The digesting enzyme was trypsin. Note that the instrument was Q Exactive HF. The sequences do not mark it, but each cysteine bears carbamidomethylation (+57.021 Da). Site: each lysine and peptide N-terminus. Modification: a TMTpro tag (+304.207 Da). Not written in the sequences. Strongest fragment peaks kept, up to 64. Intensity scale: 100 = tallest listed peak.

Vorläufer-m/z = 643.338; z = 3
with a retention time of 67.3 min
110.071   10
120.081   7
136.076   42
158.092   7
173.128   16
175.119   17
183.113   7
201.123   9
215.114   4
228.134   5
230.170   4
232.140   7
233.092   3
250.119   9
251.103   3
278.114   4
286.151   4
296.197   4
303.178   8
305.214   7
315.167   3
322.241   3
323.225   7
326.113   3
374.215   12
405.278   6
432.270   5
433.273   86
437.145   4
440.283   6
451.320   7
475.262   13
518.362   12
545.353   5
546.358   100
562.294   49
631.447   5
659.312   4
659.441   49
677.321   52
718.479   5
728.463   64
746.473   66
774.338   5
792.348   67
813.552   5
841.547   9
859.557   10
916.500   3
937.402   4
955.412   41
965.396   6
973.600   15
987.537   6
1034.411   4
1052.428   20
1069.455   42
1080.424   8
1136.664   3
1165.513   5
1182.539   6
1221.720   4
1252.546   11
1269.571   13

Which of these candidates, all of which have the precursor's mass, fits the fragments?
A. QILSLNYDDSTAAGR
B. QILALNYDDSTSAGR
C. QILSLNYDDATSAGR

Answer: A (QILSLNYDDSTAAGR). Count of matched b and y ions: 19 for A, 7 for B and 17 for C.

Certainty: very strong
Assignments:
175.119 y1
232.140 y2
303.178 y3
374.215 y4
475.262 y5
562.294 y6
677.321 y7
792.348 y8
955.412 y9
1069.455 y10
1182.539 y11
1269.571 y12
433.273 b1
546.358 b2
659.441 b3
746.473 b4
859.557 b5
973.600 b6
1136.664 b7
158.092 y1-NH3
215.114 y2-NH3
286.151 y3-NH3
659.312 y7-H2O
774.338 y8-H2O
937.402 y9-H2O
1052.428 y10-NH3
1165.513 y11-NH3
1252.546 y12-NH3
728.463 b4-H2O
841.547 b5-H2O
405.278 a1
518.362 a2
631.447 a3
718.479 a4
173.128 LS-CO internal
183.113 LS-H2O internal
201.123 LS internal
228.134 LN internal
250.119 NY-CO internal
278.114 NY internal
315.167 SLN internal
136.076 imm Y
305.214 cleaved tag